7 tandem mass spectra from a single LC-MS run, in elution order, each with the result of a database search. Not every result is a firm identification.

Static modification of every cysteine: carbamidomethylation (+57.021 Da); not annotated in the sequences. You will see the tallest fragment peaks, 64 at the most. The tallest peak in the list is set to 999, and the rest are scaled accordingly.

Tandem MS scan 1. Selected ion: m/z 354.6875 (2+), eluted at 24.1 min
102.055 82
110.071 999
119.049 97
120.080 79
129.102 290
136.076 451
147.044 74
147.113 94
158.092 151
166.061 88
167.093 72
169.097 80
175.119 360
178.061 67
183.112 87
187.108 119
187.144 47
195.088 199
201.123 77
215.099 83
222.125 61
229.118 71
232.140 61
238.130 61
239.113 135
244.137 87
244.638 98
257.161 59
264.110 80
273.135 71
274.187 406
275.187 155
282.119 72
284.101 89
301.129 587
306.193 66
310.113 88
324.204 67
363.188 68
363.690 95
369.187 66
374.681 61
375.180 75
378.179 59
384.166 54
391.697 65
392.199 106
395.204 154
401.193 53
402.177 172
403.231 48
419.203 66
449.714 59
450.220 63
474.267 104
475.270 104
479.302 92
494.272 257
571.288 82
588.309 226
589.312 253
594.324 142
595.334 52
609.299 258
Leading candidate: no reliable match

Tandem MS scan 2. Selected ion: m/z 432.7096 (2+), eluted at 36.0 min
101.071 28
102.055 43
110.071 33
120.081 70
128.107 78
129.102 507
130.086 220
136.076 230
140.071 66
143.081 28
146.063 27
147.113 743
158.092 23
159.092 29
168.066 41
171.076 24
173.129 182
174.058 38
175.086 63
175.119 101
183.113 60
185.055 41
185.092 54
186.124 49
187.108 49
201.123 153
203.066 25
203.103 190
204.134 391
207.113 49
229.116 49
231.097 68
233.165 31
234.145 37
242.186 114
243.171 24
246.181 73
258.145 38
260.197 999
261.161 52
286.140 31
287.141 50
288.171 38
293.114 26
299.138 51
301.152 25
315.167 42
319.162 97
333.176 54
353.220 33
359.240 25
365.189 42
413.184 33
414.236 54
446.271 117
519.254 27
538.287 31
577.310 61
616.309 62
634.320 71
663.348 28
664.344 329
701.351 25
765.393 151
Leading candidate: no confident match

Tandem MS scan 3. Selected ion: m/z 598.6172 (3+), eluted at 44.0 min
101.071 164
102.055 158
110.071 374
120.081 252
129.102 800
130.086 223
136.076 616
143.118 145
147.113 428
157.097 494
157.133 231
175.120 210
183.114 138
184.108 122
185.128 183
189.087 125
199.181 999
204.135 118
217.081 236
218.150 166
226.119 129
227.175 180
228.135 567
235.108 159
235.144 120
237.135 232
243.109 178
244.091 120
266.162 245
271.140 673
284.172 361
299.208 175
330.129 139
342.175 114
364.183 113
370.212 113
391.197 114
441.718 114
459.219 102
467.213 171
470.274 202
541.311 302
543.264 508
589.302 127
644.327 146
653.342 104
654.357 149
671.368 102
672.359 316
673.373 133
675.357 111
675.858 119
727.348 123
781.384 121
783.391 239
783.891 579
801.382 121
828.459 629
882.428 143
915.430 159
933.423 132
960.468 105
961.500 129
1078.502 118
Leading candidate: no confident match

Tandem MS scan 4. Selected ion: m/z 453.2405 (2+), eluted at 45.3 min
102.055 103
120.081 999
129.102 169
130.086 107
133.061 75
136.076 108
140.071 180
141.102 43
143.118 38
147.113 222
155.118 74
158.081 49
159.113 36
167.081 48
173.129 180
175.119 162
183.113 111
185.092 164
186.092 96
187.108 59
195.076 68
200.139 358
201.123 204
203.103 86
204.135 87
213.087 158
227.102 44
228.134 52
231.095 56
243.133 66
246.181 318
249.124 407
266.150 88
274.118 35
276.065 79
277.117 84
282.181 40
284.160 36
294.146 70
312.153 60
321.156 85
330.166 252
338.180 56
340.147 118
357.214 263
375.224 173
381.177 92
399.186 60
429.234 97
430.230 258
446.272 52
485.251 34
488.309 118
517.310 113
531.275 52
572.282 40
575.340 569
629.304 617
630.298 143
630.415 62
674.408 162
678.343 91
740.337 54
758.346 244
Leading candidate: NIFTPEGK
Match confidence: 0.70
Alternative assignments: none of these (0.30)
Peak assignments: F immonium at 120.081, a2 at 200.139, y4 at 430.230, y1 at 147.113, y1-H2O at 129.102, y1-NH3 at 130.086, E immonium at 102.055, y6 at 678.343, y2 at 204.135, y2-NH3 at 187.108, b2 at 228.134, y5 at 531.275

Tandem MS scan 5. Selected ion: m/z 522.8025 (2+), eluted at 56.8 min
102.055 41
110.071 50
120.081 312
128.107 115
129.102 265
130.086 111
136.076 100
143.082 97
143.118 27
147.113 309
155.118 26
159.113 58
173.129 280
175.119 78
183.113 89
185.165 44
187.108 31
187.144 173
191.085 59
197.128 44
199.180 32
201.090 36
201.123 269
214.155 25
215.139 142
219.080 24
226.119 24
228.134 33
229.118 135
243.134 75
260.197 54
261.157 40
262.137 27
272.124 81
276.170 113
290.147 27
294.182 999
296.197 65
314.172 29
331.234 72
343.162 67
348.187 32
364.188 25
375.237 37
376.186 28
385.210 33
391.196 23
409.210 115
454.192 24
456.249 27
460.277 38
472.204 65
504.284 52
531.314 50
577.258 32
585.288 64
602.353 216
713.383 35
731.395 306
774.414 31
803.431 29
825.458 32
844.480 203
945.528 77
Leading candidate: unidentified

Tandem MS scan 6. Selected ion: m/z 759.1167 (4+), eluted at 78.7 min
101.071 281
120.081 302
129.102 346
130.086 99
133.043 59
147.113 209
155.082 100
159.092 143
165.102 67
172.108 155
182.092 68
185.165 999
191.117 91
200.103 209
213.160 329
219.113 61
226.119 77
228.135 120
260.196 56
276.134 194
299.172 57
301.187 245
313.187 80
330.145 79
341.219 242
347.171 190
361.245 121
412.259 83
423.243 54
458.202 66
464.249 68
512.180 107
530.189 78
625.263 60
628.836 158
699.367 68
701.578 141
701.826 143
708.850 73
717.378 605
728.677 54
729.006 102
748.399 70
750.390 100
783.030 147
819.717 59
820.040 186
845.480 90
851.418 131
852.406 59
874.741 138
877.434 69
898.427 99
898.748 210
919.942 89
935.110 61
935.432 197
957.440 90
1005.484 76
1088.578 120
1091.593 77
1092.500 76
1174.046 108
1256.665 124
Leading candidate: no confident match

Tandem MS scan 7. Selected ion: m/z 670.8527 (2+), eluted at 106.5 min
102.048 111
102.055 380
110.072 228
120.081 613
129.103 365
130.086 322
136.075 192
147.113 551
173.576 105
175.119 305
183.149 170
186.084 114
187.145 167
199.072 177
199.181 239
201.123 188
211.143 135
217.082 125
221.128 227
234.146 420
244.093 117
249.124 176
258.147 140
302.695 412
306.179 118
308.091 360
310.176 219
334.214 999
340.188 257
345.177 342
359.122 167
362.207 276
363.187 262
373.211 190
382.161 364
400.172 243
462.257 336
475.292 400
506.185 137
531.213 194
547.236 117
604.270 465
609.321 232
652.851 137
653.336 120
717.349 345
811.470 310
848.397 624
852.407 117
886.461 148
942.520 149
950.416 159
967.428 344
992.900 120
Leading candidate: unassigned

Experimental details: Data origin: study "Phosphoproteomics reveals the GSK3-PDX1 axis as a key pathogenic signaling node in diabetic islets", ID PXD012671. Species listed for the study: Homo sapiens and Mus musculus. Sample details: material: pancreatic islets. Digested with trypsin. The peptide ions were fragmented by HCD; the mass spectrometer was Q Exactive.